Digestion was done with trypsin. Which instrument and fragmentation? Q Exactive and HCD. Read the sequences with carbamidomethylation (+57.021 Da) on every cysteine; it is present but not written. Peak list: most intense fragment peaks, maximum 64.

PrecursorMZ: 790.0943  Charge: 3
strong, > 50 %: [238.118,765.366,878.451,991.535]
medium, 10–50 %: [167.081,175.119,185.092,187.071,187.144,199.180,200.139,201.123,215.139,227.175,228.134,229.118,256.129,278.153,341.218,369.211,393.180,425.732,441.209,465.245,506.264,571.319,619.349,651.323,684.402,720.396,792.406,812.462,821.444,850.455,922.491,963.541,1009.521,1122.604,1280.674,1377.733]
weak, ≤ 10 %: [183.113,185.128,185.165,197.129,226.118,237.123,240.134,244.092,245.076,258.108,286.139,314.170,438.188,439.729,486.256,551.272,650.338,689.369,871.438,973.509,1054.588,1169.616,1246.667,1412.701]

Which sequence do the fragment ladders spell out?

For precursor m/z 790.0943 and charge 3+: neutral mass 2367.261 Da.

Take water plus a proton (19.018) as the start and read the y series from the C-terminus:
y2 278.153: +259.135 = perhaps K + M (order unknown)
y3 393.180: +115.027 = D
y4 506.264: +113.084 = L/I
y5 619.349: +113.085 = L/I
y6 720.396: +101.047 = T
y7 821.444: +101.048 = T
y8 922.491: +101.047 = T
y9 1009.521: +87.030 = S
y10 1122.604: +113.083 = L/I
y12 1280.674: +158.070 = perhaps A + S, or G + T (order unknown)
y13 1377.733: +97.059 = P
Mass difference, last y ion to MH+: 990.54 = an unread stretch

Start at 1.007 (a proton) and follow the b series from the N-terminus:
b2 229.118: +228.111 = perhaps D + L/I, or E + V, or M + P (order unknown)
b4 465.245: +236.127 = perhaps H + V (order unknown)
b5 651.323: +186.078 = W
b6 765.366: +114.043 = N
b7 878.451: +113.085 = L/I
b8 991.535: +113.084 = L/I
b(n) 1246.667: +255.132 = an unread stretch

The steps fix (228.111 Da)(236.127 Da)WNLLP(158.070 Da)LSTTTLLD(259.135 Da), where a mass stands for residues that they leave open. Mass does not tell L from I, so L stands for either.

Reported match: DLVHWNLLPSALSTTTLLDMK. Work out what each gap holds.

228.111 = DL (calculated 228.111)
236.127 = VH (calculated 236.127)
158.070 = SA (calculated 158.069)
259.135 = MK (calculated 259.135)
Its calculated mass is 2367.251 Da, and the precursor gives 2367.261.

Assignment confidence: confident
Matched peaks: y2 at 278.153, y3 at 393.180, y4 at 506.264, y5 at 619.349, y6 at 720.396, y7 at 821.444, y8 at 922.491, y9 at 1009.521, y10 at 1122.604, y12 at 1280.674, y13 at 1377.733, y13++ at 689.369, b2 at 229.118, b4 at 465.245, b5 at 651.323, b6 at 765.366, b7 at 878.451, b7++ at 439.729, b8 at 991.535, b11 at 1246.667, a2 at 201.123, a7 at 850.455, a8 at 963.541, internal PS-H2O at 167.081, internal PS at 185.092, internal AL at 185.128, internal TL-CO at 187.144, internal TL-H2O at 197.129, internal LL-CO at 199.180, internal NL-CO at 200.139, internal TL at 215.139, internal LL at 227.175, internal NL at 228.134, internal PSA-H2O at 238.118, internal PSA at 256.129, internal NLL at 341.218, internal LPSA at 369.211, internal HWN at 438.188, internal HWNL at 551.272